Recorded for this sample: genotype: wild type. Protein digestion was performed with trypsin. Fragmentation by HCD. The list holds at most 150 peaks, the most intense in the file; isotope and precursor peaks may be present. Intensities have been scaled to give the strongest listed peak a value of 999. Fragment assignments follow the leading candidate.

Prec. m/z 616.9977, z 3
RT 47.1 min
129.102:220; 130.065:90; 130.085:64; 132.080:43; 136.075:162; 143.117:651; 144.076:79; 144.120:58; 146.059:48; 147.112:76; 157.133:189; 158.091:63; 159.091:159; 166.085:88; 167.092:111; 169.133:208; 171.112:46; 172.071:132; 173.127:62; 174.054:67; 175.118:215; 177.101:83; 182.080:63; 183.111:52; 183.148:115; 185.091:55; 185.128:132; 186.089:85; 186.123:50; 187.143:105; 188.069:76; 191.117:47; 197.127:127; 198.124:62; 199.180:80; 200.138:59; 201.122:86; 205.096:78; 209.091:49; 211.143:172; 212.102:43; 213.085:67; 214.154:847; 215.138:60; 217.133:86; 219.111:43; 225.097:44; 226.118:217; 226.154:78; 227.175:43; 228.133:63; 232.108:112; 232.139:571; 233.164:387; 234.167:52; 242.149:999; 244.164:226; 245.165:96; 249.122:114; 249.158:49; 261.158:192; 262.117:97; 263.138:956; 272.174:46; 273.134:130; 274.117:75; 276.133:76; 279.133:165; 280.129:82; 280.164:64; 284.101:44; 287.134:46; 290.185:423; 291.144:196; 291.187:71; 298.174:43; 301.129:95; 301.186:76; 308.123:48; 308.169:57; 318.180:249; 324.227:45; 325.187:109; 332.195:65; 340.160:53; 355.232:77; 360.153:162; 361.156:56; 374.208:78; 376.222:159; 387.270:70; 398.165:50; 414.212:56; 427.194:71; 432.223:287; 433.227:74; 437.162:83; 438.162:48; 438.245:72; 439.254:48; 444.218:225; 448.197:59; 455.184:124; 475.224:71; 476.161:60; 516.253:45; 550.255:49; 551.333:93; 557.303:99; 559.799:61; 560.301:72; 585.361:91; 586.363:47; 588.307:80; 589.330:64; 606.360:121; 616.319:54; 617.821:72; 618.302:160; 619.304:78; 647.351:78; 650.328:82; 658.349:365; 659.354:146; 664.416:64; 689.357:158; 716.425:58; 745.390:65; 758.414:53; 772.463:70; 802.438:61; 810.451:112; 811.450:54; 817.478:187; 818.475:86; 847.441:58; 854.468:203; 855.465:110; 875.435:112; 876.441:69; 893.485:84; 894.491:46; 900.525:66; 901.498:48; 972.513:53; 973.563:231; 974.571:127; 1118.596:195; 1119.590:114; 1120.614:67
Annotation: y1 (147.11); y2 (244.16); y3++ (191.12); y4 (438.25); y5 (551.33); y6 (664.42); y8 (893.49); y10 (1118.60); y10++ (559.80); b1 (171.11); b2 (318.18); b3 (432.22); y1-H2O (129.10); y1-NH3 (130.09); y2-H2O (226.15); b3-H2O (414.21); a1 (143.12); a2 (290.19); imm. W (159.09); a1 13C (144.12); a2 13C (291.19); b3 13C (433.23); y10++ 13C (560.30); y8 13C (894.49); y10 13C (1119.59)
First choice: [Carbamidomethyl]-LFNWIPQNDLLGHPK
How sure: moderate
Measured neutral mass: 1847.971 Da